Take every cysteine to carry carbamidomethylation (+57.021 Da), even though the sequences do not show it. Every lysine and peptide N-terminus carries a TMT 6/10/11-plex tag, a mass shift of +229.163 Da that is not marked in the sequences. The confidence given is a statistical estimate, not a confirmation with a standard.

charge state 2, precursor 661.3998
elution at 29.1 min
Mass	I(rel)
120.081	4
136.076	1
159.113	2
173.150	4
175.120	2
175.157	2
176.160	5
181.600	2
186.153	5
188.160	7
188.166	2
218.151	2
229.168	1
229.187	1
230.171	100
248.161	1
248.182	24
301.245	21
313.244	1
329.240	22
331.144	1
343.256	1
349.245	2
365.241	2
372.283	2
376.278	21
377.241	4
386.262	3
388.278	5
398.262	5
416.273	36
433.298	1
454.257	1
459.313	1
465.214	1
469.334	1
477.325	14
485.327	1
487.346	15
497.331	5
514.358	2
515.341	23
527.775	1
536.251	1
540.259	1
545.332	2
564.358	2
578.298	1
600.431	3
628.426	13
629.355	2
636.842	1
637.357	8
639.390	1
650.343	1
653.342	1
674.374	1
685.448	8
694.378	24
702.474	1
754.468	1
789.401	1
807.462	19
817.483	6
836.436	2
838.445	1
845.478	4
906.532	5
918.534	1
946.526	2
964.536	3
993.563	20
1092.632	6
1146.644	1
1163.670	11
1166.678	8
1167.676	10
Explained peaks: 376.278 is y1 +K; 477.325 is y2 +T; 637.357 is y3 +C; 694.378 is y4 +G; 807.462 is y5 +L; 906.532 is y6 +V; 993.563 is y7 +S; 329.240 is b1 +V; 416.273 is b2 +S; 515.341 is b3 +V; 628.426 is b4 +L; 685.448 is b5 +G; 845.478 is b6 +C; 946.526 is b7 +T; 459.313 is y2-H2O; 398.262 is b2-H2O; 497.331 is b3-H2O; 301.245 is a1; 388.278 is a2; 487.346 is a3; 600.431 is a4; 817.483 is a6; 918.534 is a7; 331.144 is internal LGC; 230.171 is intact tag
ID: VSVLGCTK, probability 99%
Share of listed intensity explained: 72%; Cleavages seen: 7 of 7; Measured neutral mass: 1320.785 Da; Order taken from the database: none

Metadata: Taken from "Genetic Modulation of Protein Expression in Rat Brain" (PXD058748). This sample is of Rattus norvegicus origin. Experimental condition: material: whole brain. The proteins underwent trypsin digestion. Note that the data were acquired on Orbitrap Fusion with HCD fragmentation.